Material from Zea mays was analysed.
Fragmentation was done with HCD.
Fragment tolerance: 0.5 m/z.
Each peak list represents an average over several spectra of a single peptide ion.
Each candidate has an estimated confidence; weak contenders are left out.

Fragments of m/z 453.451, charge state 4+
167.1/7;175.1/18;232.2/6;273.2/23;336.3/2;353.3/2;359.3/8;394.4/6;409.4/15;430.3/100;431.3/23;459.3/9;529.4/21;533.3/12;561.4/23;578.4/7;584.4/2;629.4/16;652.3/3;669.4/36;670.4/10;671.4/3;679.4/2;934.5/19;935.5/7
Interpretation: HYFIC[+57.0215]GVAGHC[+57.0215]SSGMK
Probability: 0.60
Identified fragments:
ion	m/z
y6	669.4
y9	934.5
b4	561.4
b3-H2O	430.3
a2	273.2
a4	533.3
b3-H2O isotope	431.3
y6 isotope	670.4
y9 isotope	935.5